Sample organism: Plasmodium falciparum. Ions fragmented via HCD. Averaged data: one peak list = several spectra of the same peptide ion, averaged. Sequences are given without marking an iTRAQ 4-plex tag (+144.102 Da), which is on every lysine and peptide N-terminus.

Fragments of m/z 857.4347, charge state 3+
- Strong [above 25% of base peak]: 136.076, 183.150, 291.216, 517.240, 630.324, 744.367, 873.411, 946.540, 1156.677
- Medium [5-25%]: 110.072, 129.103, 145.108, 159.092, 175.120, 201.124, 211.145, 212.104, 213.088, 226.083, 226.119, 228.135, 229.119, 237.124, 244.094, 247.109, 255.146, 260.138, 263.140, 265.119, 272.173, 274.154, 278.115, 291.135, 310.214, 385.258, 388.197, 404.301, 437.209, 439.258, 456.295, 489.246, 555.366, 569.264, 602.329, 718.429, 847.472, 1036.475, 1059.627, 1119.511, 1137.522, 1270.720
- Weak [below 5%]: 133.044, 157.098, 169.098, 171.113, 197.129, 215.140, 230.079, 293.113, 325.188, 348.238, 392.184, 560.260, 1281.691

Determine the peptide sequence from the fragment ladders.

A precursor at m/z 857.4347 with charge 3+ means a neutral mass of 2569.282 Da.

Reading from the C-terminal end, the y series starts at water plus a proton (19.018):
y1 175.120: +156.102 = R
y2 272.173: +97.053 = P
y3 385.258: +113.085 = L/I
y4 456.295: +71.037 = A
y5 555.366: +99.071 = V
y6 718.429: +163.063 = Y
y7 847.472: +129.043 = E
y8 946.540: +99.068 = V
y9 1059.627: +113.087 = L/I
y10 1156.677: +97.050 = P
y11 1270.720: +114.043 = N
Last y -> MH+ (whole peptide): 1299.57 = a gap of unknown composition

The b series goes from the N-terminus, and its starting value is a proton (1.007):
b1 274.154: +273.147 = E with the terminal +144.10
b2 388.197: +114.043 = N
b3 517.240: +129.043 = E
b4 630.324: +113.084 = L/I
b5 744.367: +114.043 = N
b6 873.411: +129.044 = E
b7 1036.475: +163.064 = Y
b8 1137.522: +101.047 = T

Given the precursor mass, the b ion at 1137.522 and the y ion at 1270.720 break bonds that are 163.05 apart: Y

The matched peptide is ENELNEYTYNPIVEYVALPR, calculated mass 2569.282 Da. The steps do not tell L from I, so the letters chosen there are not shown by the ladders.

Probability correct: 99%
Assigned peaks: imm Y = 136.08, tag ion = 145.11, internal VA = 171.11, y1 = 175.12, internal PI-CO = 183.15, internal VE-CO = 201.12, internal PI = 211.15, internal NP = 212.10, internal NE-H2O = 226.08, internal LN = 228.14, internal VE = 229.12, internal YT-CO = 237.12, internal NE = 244.09, internal YT-H2O = 247.11, y2-NH3 = 255.15, internal YV = 263.14, internal YT = 265.12, y2 = 272.17, b1 = 274.15, internal YN = 278.12, internal EY = 293.11, internal PIV = 310.21, internal NPI = 325.19, y3 = 385.26, b2 = 388.20, internal VEY = 392.18, internal PIVE = 439.26, y4 = 456.30, a3 = 489.25, b3 = 517.24, y5 = 555.37, a4 = 602.33, b4 = 630.32, y6 = 718.43, b5 = 744.37, y7 = 847.47, b6 = 873.41, y8 = 946.54, b7 = 1036.48, y9 = 1059.63, b8-H2O = 1119.51, b8 = 1137.52, y10 = 1156.68, y11 = 1270.72